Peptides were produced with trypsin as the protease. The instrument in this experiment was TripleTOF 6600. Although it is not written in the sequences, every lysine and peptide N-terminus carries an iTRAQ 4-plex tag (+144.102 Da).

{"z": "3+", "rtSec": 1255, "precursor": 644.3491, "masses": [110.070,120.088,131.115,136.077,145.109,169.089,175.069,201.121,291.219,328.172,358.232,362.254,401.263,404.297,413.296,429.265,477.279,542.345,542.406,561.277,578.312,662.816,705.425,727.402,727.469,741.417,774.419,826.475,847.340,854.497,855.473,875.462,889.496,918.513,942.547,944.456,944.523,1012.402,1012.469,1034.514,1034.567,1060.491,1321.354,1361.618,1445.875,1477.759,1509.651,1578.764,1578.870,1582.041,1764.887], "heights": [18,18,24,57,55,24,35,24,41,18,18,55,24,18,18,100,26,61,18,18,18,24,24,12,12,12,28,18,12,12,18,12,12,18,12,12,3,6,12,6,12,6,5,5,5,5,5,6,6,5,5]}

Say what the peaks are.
{"y1": 291.219, "y2": 362.254, "y3": 477.279, "y4": 578.312, "y5": 741.417, "y6": 854.497, "b2": 358.232, "b3": 429.265, "b4": 542.345, "b5": 705.425, "b6-H2O": 774.419, "b7-H2O": 875.462, "a3": 401.263, "imm(Y)": 136.077, "tag ion": 145.109}

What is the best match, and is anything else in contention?
VNALYSTPSIYTDAK (very strong)

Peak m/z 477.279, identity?
The peak at m/z 477.279 is assigned to y3, which represents the last 3 residues (DAK), charge 1+.

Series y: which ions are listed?
y1, y2, y3, y4, y5 and y6.

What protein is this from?
Alpha-mannosidase (COLO4_13372, A0A1R3JWR4), residues 319 to 333; number of other genes with the same peptide: 3.

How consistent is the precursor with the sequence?
Compared with the calculated m/z (644.3503), the error amounts to -1.9 ppm.